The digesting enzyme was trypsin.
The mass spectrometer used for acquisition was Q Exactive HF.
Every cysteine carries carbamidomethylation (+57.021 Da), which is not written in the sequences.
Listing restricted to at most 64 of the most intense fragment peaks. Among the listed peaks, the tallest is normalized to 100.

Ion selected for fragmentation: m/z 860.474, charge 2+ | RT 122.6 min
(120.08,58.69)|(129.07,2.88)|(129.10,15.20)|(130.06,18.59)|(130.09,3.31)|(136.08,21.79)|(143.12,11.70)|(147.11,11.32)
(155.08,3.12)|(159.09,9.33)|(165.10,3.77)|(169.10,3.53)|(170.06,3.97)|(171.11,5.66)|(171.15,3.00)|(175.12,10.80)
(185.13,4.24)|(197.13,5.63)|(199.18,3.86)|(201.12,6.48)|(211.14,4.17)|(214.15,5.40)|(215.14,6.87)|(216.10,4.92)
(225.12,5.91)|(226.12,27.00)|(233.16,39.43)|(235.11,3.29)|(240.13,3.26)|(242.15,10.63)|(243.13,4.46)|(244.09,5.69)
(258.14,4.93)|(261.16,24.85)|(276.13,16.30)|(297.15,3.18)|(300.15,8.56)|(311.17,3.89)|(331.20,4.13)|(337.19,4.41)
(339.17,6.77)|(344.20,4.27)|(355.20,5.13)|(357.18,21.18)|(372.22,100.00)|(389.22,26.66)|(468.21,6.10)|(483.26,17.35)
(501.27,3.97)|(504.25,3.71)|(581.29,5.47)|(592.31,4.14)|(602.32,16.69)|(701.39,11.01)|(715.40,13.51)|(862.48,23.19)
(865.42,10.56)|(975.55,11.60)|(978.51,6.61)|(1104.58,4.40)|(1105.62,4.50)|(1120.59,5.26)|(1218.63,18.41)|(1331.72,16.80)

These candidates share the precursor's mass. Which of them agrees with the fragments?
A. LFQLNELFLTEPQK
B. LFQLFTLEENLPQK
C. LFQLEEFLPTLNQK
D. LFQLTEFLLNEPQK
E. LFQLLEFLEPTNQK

LFQLNELFLTEPQK (A). Matched ions (b and y): 12 for A, 6 for B, 5 for C, 8 for D and 5 for E.

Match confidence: confident, 99%
Peak identities: y1 +K = 147.11, y3 +PQ = 372.22, y4 +E = 501.27, y5 +T = 602.32, y6 +L = 715.40, y7 +F = 862.48, y8 +L = 975.55, y9 +E = 1104.58, y10 +N = 1218.63, y11 +L = 1331.72, b2 +LF = 261.16, b3 +Q = 389.22, y1-H2O = 129.10, y1-NH3 = 130.09, y2-NH3 = 258.14, y3-NH3 = 355.20, y4-H2O = 483.26, a2 = 233.16, int(LT-H2O) = 197.13, int(LT) = 215.14, int(NE-CO) = 216.10, int(EL-H2O) = 225.12, int(PQ) = 226.12, int(EL) = 243.13, int(NE) = 244.09, int(FQ) = 276.13, int(NELF) = 504.25, immonium F = 120.08
Further peaks fit a co-eluting peptide: GLADLEAALCLCTAIK, 2+, precursor 859.95. Ions: b2 = 171.11, b3 = 242.15, b4 = 357.18, y5 = 592.31, y7 = 865.42, y8 = 978.51, y10 = 1120.59